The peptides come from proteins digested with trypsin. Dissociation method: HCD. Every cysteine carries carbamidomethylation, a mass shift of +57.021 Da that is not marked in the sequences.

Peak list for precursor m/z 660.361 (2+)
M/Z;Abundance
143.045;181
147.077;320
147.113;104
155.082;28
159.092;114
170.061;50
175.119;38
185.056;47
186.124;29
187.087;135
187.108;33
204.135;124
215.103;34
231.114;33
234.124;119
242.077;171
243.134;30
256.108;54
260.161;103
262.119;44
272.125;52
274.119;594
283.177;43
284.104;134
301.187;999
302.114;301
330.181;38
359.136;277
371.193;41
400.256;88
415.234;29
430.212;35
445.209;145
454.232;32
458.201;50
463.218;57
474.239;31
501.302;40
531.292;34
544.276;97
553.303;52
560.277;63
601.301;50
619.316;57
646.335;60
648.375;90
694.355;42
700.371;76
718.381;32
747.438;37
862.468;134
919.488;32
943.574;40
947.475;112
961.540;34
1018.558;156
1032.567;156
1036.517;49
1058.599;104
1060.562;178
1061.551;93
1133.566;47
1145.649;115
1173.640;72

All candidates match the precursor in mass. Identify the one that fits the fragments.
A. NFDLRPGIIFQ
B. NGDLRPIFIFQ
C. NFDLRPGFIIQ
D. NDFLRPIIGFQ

C; NFDLRPGFIIQ. Matches among the b and y ions: 6 for A, 2 for B, 10 for C and 4 for D.

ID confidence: firm
Peak identities: 147.08: y1, 359.14: b3-H2O, 1060.56: b9, 1032.57: a9, 234.12: a2, 1145.65: a10, 947.48: b8, 1058.60: y9, 260.16: y2, 1173.64: b10, 646.34: b5, 262.12: b2, 943.57: y8, 474.24: b8^2+, 243.13: y2-NH3, 415.23: int. PGFI